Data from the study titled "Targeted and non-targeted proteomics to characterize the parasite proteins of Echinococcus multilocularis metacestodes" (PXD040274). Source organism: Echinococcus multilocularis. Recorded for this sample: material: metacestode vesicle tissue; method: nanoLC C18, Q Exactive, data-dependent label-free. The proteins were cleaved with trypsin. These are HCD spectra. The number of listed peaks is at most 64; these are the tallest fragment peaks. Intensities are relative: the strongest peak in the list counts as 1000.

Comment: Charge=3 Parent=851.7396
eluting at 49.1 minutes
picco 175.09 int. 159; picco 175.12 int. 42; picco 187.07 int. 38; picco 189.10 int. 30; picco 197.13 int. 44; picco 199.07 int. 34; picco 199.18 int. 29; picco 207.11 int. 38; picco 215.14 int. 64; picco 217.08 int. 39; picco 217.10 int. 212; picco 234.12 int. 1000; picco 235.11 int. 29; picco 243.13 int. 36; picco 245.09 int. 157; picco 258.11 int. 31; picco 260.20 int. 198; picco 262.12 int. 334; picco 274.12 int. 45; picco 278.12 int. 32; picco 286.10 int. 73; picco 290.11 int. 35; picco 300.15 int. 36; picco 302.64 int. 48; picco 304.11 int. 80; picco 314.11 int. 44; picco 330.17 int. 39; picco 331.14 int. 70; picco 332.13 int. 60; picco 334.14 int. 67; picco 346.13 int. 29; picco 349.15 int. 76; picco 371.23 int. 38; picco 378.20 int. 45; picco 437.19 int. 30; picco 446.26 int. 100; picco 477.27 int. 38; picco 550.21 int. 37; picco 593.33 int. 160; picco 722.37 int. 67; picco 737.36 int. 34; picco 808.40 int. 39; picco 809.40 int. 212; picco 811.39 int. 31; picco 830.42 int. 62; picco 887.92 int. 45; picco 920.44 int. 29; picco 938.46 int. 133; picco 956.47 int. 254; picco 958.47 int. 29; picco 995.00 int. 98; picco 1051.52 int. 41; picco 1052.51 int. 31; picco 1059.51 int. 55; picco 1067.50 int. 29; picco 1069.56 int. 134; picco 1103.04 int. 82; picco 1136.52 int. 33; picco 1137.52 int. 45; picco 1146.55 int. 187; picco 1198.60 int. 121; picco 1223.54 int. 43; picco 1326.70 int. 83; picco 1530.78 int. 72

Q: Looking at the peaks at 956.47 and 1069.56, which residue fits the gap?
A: Measured gap 113.09 versus residue mass 113.08: a match to leucine or isoleucine (L/I).

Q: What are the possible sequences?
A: NFSSELTDEGFKEIFSEFGEIK, probability 0.99

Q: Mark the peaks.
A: 260.20 is y2, 446.26 is y4, 593.33 is y5, 722.37 is y6, 809.40 is y7, 956.47 is y8, 1069.56 is y9, 1198.60 is y10, 1326.70 is y11, 1530.78 is y13, 830.42 is y14 2+, 887.92 is y15 2+, 938.46 is y16 2+, 995.00 is y17 2+, 1059.51 is y18 2+, 1103.04 is y19 2+, 1146.55 is y20 2+, 262.12 is b2, 349.15 is b3, 371.23 is y3-H2O, 245.09 is b2-NH3, 331.14 is b3-H2O, 332.13 is b3-NH3, 234.12 is a2, 187.07 is int(EG), 197.13 is int(LT-H2O), 199.07 is int(SE-H2O), 207.11 is int(FS-CO), 215.14 is int(LT), 217.08 is int(SE), 235.11 is int(FS), 243.13 is int(EL), 286.10 is int(SSE-H2O), 300.15 is int(GEI), 304.11 is int(SSE), 330.17 is int(SEL), 334.14 is int(EGF)